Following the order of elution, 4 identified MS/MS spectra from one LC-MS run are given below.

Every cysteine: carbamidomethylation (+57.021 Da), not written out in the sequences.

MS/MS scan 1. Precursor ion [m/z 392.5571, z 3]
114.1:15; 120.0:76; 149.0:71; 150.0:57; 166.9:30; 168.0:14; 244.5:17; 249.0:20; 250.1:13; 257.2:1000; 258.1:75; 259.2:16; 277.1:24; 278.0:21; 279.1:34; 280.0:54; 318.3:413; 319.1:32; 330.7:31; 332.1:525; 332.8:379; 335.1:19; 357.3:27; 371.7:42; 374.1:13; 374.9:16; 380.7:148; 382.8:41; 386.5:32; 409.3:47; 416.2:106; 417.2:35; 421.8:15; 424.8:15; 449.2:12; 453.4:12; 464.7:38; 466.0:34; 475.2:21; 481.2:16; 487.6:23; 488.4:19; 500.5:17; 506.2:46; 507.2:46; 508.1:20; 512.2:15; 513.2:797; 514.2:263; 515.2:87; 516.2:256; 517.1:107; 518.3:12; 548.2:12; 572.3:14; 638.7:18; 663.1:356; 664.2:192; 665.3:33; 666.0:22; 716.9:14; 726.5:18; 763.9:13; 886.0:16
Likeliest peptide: DRPFFPGLVK 90%
Mods: none; Formula: C57H86N14O13; Cleavages seen: 4 of 9; Measured neutral mass: 1174.649 Da; Order taken from the database: D1-F4, L8-K10
Peak annotations: 120.0 -> imm F, 257.2 -> y5²⁺, 330.7 -> y6²⁺, 332.1 -> b5²⁺, 380.7 -> b6²⁺, 409.3 -> b7²⁺, 416.2 -> y4, 417.2 -> y4 M+1, 513.2 -> y5, 514.2 -> y5 M+1, 516.2 -> b4, 517.1 -> b4 M+1, 663.1 -> b5, 664.2 -> b5 M+1

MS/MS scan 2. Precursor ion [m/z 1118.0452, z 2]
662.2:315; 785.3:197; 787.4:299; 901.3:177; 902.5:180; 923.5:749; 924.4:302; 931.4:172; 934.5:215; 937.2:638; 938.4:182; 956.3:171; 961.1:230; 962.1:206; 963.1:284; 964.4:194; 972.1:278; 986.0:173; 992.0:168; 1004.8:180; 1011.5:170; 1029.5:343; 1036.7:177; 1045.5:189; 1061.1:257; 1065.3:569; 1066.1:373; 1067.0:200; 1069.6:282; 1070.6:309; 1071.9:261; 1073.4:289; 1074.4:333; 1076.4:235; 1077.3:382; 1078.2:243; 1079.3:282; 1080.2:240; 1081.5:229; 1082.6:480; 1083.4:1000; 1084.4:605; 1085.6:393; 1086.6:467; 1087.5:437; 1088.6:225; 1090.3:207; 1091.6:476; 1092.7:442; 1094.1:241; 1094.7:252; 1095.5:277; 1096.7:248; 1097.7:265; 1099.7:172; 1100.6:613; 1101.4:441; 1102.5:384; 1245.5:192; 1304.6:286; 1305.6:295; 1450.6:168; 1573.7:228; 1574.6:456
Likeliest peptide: LRQYLLNQGWWDEEQEK 90%
Mods: none; Formula: C101H147N27O31; Cleavages seen: 6 of 16; Measured neutral mass: 2234.076 Da; Order taken from the database: L1-L6, W11-D12, E13-K17
Peak annotations: 662.2 -> y5, 787.4 -> b6, 901.3 -> b7, 963.1 -> y7, 1011.5 -> b8-H2O, 1029.5 -> b8, 1086.6 -> b9, 1573.7 -> b12

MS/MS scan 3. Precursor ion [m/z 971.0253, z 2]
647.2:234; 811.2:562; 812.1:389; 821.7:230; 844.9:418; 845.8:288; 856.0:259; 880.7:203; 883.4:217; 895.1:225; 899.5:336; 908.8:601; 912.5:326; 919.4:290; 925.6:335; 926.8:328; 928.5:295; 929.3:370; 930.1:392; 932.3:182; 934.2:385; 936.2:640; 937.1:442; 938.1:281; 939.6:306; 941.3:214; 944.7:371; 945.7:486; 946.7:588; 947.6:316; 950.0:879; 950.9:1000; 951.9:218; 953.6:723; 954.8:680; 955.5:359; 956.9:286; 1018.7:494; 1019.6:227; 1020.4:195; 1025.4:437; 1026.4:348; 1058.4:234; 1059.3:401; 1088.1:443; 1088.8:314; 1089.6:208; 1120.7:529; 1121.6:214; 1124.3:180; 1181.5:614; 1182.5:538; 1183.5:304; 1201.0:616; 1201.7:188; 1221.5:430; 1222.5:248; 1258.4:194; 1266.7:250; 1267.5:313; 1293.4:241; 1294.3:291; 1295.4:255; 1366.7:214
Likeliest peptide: ALDYLAIGVHELAAISER 90%
Mods: none; Formula: C87H141N23O27; Cleavages seen: 5 of 17; Measured neutral mass: 1940.036 Da; Order taken from the database: A1-A6, H10-A13, A14-R18
Peak annotations: 647.2 -> b6, 1025.4 -> y9, 1026.4 -> y9 M+1, 1124.3 -> y10, 1181.5 -> y11, 1294.3 -> y12, 1295.4 -> y12 M+1, 1366.7 -> b13

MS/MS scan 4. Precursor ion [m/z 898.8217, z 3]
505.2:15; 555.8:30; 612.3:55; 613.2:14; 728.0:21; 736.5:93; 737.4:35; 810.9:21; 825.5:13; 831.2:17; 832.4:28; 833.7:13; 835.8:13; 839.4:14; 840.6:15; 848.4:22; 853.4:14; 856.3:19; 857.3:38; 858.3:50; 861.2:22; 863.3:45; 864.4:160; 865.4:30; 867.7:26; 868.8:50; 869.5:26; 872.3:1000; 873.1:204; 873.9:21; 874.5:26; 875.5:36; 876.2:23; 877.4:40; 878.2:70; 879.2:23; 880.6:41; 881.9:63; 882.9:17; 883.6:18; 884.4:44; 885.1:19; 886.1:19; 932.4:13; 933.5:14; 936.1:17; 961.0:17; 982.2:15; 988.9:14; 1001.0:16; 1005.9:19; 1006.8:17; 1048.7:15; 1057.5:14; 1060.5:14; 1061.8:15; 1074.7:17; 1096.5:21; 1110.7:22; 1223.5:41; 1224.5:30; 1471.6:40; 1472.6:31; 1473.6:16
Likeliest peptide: REPIGVCGQIIPWNGPLIIFTWK 90%
Mods: only the fixed ones; Formula: C128H196N32O30S; Cleavages seen: 3 of 22; Measured neutral mass: 2693.443 Da; Order taken from the database: R1-I10, P12-N14, G15-K23
Peak annotations: 555.8 -> b10²⁺, 612.3 -> b11²⁺, 736.5 -> y12²⁺, 810.9 -> b14²⁺, 1223.5 -> b11, 1224.5 -> b11 M+1, 1471.6 -> y12, 1472.6 -> y12 M+1

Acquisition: Experimental condition: material: liver. Digestion: trypsin. Fragmentation method: CID. Expect fragment mass errors of up to 0.5 m/z.